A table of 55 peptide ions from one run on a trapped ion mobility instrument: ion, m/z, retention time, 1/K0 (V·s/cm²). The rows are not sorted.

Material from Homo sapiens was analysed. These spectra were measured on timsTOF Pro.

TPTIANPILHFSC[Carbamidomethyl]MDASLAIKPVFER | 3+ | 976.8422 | 50.1 min | 1.199
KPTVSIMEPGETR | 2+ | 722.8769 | 22.3 min | 0.985
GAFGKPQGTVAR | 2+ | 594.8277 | 14.6 min | 0.912
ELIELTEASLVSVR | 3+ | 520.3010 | 36.4 min | 0.828
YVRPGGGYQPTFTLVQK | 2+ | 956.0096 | 31.6 min | 1.150
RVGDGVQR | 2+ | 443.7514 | 10.2 min | 0.801
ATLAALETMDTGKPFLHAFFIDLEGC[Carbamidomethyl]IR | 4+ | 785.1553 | 57.4 min | 1.003
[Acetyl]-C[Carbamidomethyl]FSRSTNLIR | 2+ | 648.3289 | 25.5 min | 0.950
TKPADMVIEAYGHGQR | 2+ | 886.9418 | 25.3 min | 1.159
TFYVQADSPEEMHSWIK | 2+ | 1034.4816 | 37.6 min | 1.201
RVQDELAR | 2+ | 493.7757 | 13.6 min | 0.844
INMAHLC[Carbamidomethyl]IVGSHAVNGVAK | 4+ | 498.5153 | 29.8 min | 0.866
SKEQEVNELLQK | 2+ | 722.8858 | 23.0 min | 0.994
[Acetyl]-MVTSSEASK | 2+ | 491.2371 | 14.5 min | 0.838
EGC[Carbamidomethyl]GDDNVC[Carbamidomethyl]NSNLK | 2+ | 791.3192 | 16.8 min | 1.019
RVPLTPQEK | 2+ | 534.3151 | 14.6 min | 0.860
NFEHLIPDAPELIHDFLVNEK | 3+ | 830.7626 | 55.3 min | 1.058
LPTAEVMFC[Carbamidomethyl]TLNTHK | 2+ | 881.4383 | 38.1 min | 1.148
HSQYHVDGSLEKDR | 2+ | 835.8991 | 13.6 min | 1.075
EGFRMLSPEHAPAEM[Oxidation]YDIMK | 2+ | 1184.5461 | 50.8 min | 1.315
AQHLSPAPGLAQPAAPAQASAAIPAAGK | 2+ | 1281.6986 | 31.0 min | 1.294
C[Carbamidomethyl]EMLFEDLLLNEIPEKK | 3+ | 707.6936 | 52.4 min | 0.973
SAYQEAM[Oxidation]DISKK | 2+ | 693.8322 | 17.6 min | 1.010
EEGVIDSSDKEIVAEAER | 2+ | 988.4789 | 30.4 min | 1.139
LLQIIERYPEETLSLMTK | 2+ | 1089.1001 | 48.1 min | 1.262
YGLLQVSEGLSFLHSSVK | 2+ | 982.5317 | 47.8 min | 1.265
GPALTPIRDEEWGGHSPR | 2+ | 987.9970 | 26.0 min | 1.186
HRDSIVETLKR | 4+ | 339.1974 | 15.1 min | 0.709
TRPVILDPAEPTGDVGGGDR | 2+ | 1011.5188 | 29.2 min | 1.146
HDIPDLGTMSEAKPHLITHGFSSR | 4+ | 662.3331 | 31.5 min | 0.962
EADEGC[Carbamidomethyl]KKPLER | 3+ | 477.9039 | 7.9 min | 0.769
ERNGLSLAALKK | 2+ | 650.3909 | 20.8 min | 0.957
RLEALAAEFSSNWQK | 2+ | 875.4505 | 37.6 min | 1.095
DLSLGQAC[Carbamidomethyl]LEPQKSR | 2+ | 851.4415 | 33.5 min | 1.072
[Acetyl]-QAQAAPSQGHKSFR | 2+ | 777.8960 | 32.5 min | 1.082
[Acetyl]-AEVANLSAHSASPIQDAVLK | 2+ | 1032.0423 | 53.4 min | 1.300
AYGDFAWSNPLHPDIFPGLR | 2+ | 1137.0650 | 50.6 min | 1.329
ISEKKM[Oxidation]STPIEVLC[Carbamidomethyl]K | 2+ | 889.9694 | 27.4 min | 1.191
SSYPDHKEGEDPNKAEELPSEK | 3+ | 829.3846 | 17.1 min | 0.928
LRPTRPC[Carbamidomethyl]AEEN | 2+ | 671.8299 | 12.9 min | 0.939
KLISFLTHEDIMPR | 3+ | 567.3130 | 36.3 min | 0.874
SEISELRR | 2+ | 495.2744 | 15.7 min | 0.844
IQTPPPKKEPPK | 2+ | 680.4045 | 13.3 min | 0.974
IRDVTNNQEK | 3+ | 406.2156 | 7.7 min | 0.715
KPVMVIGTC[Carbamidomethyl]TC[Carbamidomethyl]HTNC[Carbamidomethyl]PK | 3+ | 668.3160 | 17.9 min | 0.937
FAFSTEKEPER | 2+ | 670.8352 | 21.6 min | 0.979
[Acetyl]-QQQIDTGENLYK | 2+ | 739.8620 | 24.5 min | 0.999
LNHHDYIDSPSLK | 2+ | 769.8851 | 20.3 min | 1.087
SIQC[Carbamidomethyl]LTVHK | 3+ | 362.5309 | 17.2 min | 0.687
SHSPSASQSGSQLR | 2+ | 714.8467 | 11.2 min | 0.973
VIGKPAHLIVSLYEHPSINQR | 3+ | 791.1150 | 32.4 min | 1.095
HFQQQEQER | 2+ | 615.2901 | 10.1 min | 0.918
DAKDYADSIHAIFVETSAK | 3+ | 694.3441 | 40.3 min | 0.913
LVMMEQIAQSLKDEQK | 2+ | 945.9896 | 40.0 min | 1.209
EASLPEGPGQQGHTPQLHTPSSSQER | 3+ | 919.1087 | 23.0 min | 0.967